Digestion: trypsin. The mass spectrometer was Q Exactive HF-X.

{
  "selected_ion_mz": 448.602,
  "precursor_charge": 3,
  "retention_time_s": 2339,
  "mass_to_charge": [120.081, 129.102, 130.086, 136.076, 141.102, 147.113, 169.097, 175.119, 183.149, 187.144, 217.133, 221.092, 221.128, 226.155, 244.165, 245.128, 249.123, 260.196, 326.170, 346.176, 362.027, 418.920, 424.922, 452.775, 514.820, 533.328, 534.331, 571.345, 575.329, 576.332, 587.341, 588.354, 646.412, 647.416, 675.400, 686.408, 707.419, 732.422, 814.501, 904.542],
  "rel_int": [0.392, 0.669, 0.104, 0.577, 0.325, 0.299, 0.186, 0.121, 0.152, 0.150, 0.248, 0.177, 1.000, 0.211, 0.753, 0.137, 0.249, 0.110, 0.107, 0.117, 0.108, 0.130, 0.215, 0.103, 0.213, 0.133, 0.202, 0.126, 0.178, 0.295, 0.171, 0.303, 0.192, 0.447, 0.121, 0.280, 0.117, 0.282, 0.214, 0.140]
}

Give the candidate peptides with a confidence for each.
APFTLKVETLPK
Reliability: 0.99

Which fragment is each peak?
147.113 -> y1, 244.165 -> y2, 587.341 -> y5, 686.408 -> y6, 814.501 -> y7, 514.820 -> y9^2+, 588.354 -> y10^2+, 424.922 -> y11^3+, 169.097 -> b2, 129.102 -> y1-H2O, 130.086 -> y1-NH3, 226.155 -> y2-H2O, 141.102 -> a2, 346.176 -> PFT internal, 120.081 -> imm F